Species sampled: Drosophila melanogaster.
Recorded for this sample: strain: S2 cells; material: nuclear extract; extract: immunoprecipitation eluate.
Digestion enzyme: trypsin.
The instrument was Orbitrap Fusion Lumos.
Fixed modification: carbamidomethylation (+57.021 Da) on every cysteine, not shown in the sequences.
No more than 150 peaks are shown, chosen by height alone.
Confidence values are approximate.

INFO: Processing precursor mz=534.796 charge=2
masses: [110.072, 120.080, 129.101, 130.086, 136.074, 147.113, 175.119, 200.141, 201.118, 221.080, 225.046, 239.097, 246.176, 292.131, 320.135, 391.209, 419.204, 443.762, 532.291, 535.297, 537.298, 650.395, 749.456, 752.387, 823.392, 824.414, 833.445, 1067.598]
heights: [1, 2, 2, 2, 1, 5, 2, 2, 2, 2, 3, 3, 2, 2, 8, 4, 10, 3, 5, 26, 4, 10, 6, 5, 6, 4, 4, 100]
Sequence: [Gln->pyro-Glu]-QAHVIYGAVK (prob. 0.99)
PTMs: cyclisation to pyroglutamate on the N-terminus; Formula: C50H77N13O13; Monoisotopic mass: 1067.5764 Da; Intensity explained: 28%; Backbone bonds with an ion: 5 of 9; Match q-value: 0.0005; Measured neutral mass: 1067.577 Da; Order taken from the database: Q1-A2, Y6-V9
Matched peaks: {"650.395": "y6", "419.204": "b4", "320.135": "b3", "749.456": "y7", "532.291": "b5", "147.113": "y1", "537.298": "y5", "391.209": "a4", "443.762": "y8(2+)", "130.086": "y1-NH3", "292.131": "int. YGA", "129.101": "y1-H2O", "110.072": "imm. H", "136.074": "imm. Y"}